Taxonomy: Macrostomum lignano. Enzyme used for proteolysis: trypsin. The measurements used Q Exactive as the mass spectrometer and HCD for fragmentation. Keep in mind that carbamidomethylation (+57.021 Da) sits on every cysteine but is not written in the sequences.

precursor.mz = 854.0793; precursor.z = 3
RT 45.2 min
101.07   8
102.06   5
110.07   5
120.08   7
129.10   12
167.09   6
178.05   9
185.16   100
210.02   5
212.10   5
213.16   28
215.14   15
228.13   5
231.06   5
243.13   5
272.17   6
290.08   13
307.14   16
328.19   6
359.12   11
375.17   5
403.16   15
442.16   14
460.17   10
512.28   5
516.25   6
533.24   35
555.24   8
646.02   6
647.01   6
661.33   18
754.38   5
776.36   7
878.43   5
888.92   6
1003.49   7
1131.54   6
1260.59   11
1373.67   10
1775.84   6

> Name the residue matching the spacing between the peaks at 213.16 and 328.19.
That is a gap of 115.03, so it matches aspartate (D) (residue mass 115.03).

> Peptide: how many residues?
Peptide length = 21 residues.

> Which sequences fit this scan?
LVDDQTICEIIEQNLDKPECK (confidence 0.99)

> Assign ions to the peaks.
mz,ion
307.14,y2
533.24,y4
661.33,y5
776.36,y6
1003.49,y8
1131.54,y9
1260.59,y10
1373.67,y11
1775.84,y14
213.16,b2
328.19,b3
129.10,y1-H2O
185.16,a2
215.14,TI internal
228.13,NL internal
231.06,DD internal
243.13,EI internal
290.08,CE internal
359.12,DDQ internal
375.17,TIC internal
403.16,ICE internal
460.17,DDQT internal
516.25,ICEI internal
101.07,imm Q
102.06,imm E

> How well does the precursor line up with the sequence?
m/z calculated: 854.0805. Resulting error: -1.4 ppm.

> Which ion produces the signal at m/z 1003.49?
The m/z 1003.49 peak is y8, meaning the last 8 residues (NLDKPECK), charge 1+.

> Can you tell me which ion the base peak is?
The peak at m/z 185.16 comes from a2, that is, the first 2 residues (LV), charge 1+, minus CO.